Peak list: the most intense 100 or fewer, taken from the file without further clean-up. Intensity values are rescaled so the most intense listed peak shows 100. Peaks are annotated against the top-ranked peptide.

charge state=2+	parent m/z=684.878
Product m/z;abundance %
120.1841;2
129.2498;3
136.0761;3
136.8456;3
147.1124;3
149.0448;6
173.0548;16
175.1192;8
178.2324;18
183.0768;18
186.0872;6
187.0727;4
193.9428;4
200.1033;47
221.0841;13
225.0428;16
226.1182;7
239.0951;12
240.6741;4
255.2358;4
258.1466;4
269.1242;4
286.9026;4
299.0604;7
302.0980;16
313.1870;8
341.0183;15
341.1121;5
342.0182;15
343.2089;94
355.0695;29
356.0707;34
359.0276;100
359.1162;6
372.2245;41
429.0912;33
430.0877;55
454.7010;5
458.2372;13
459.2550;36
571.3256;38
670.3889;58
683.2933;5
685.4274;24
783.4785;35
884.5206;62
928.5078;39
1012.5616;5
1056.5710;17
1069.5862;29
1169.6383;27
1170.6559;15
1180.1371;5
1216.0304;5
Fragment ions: y1 147.1124 | b2-NH3 183.0768 | b2 200.1033 | y2-NH3 258.1466 | b3 313.1870 | y3 372.2245 | y4 459.2550 | y8 928.5078 | y9 1056.5710 | y10 1169.6383
Likeliest peptide: AQLQNELLSPQK
Est. probability: 99%
Calculated mass: 1367.7409 Da
Matched intensity: 22%
Backbone bonds with an ion: 6 of 11
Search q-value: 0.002
Species: Trichoplusia ni

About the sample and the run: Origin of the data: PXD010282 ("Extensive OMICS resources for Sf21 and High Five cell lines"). Species listed for the study: Spodoptera frugiperda and Trichoplusia ni. Sample conditions: strain: High Five; material: cells; extract: tryptic peptides, high pH reversed-phase prefractionated; method: MaxQuant Andromeda peak list, HCD FTMS. Peptides were generated by digestion with trypsin. Processing: isotope clusters collapsed and converted to charge 1; other peaks left as measured.